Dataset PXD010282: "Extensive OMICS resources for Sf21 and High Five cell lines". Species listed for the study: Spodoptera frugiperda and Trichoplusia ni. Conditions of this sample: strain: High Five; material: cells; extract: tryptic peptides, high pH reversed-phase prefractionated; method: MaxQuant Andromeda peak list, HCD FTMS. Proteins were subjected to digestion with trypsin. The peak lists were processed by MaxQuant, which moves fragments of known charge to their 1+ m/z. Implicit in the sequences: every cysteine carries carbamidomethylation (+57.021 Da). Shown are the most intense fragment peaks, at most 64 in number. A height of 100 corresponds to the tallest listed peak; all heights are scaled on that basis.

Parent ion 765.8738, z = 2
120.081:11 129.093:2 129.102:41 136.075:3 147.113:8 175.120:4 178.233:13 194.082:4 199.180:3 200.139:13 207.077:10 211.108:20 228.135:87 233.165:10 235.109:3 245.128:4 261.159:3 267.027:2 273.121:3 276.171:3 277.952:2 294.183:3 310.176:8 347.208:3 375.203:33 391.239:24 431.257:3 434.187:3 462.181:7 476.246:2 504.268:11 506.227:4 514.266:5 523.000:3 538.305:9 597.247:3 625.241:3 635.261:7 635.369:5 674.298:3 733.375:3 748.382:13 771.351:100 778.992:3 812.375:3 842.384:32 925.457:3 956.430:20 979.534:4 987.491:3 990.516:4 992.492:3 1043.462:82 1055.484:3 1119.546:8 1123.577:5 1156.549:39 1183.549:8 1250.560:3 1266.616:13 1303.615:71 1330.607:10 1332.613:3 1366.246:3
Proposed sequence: VQFISNAPCGFYK (highly likely, 85%); or VQFLSNAPCGFYK (less likely, 10%)
These differ only by I and L, which have the same mass.
Mods: only the fixed ones
Theoretical neutral mass: 1529.7337 Da
Precursor error: -0.4 ppm
Cleavages seen: 10 of 12
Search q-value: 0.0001
Stretches of unproven order: V1-Q2, G10-F11
Explained peaks under the best match: 120.081 = imm F, 129.102 = y1-18, 136.075 = imm Y, 147.113 = y1, 200.139 = a2, 211.108 = b2-17, 228.135 = b2, 233.165 = internal FI-28, 261.159 = internal FI, 273.121 = internal SNA, 310.176 = y2, 347.208 = a3, 375.203 = b3, 462.181 = internal PCGF, 514.266 = y4, 625.241 = internal PCGFY, 674.298 = y5, 771.351 = y6, 842.384 = y7, 956.430 = y8, 1043.462 = y9, 1156.549 = y10, 1303.615 = y11